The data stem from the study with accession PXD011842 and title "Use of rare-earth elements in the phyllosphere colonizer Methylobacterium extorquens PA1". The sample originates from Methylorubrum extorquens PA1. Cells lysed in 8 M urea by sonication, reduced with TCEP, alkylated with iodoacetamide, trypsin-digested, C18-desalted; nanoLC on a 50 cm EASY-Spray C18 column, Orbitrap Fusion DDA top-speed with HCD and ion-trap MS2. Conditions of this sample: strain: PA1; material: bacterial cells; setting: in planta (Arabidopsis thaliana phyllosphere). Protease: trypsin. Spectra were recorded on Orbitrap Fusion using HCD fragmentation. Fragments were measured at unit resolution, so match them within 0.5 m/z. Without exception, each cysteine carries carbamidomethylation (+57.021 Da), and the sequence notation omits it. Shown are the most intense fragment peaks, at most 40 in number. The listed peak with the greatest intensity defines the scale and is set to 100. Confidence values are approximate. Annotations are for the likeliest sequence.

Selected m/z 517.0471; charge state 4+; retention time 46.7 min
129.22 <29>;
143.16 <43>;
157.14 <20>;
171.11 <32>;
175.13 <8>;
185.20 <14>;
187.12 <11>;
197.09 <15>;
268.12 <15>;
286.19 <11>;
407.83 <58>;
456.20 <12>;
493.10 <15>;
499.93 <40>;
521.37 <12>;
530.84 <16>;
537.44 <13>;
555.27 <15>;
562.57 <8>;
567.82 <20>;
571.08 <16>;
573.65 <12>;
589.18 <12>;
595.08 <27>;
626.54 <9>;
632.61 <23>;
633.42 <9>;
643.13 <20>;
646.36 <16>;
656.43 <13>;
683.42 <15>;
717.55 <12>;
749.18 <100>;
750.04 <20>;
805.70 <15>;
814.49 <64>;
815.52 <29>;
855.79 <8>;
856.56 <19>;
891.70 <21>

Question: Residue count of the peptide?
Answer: It has 20 residues.

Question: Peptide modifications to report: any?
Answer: No, nothing to report.

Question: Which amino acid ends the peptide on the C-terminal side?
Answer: That is arginine (R).

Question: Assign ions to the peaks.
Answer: a2 = 143.16, y1-H2O = 157.14, b2 = 171.11, y1 = 175.13, y2-H2O = 286.19, y8++ = 407.83, b5 = 456.20, b15+++ = 493.10, y14+++ = 499.93, y10++ = 521.37, y15+++ = 537.44, b11++ = 562.57, y5 = 589.18, b12++ = 626.54, y18+++ = 632.61, y12++ = 643.13, y6 = 646.36, y7 = 717.55, y14++ = 749.18, y15++ = 805.70, y8 = 814.49, y8 13C = 815.52, y16++ = 855.79, y17++ = 891.70

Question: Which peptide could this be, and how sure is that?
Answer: {"VALATLPDKDVKPAGTALER": "99%"}

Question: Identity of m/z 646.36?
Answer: At m/z 646.36: y6, corresponding to the last 6 residues (GTALER), charge 1+.

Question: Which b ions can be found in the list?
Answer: b2, b5, b11, b12 and b15.

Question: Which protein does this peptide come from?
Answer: Uncharacterized protein (TK0001_1431, A0A2N9AL79), residues 249 to 268 (not unique: other genes encoding it, 1).

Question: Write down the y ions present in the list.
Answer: y1, y5, y6, y7, y8, y10, y12, y14, y15, y16, y17 and y18.